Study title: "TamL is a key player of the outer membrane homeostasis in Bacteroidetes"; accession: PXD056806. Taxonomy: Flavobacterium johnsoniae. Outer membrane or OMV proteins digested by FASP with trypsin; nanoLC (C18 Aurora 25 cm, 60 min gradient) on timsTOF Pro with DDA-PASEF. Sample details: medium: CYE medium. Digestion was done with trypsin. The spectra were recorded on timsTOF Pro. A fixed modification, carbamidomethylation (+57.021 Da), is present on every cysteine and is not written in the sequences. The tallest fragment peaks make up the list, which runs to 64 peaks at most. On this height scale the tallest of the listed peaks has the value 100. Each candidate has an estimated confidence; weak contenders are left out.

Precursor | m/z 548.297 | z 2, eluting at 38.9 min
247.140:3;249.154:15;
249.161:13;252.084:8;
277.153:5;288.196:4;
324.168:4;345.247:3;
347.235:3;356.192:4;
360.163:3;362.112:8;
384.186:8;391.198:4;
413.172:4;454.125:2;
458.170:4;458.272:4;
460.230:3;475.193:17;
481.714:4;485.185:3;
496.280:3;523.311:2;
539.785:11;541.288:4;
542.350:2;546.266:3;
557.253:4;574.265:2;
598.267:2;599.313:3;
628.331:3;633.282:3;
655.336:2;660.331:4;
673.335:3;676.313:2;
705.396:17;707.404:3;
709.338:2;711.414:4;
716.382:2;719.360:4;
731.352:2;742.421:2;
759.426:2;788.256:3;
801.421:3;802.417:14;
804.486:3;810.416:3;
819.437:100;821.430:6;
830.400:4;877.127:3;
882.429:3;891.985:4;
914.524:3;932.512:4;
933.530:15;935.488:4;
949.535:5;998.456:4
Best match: YINSCIVVK
ID confidence: high
Not ruled out: none found
Formula: C49H82N12O14S
Calculated monoisotopic mass: 1094.5794 Da
Intensity explained: 50%
Bond coverage: 4 of 8
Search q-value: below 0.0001
Order taken from the database: S4-I6, V7-K9
Ions assigned: 345.247 -> y(3) +VVK; 705.396 -> y(6) +SCI; 819.437 -> y(7) +N; 932.512 -> y(8) +I; 277.153 -> b(2) +YI; 391.198 -> b(3) +N; 801.421 -> y(7)-H2O; 802.417 -> y(7)-NH3; 914.524 -> y(8)-H2O; 249.161 -> a(2); 539.785 -> precursor-NH3^2; 362.112 -> internal NSC; 475.193 -> internal INSC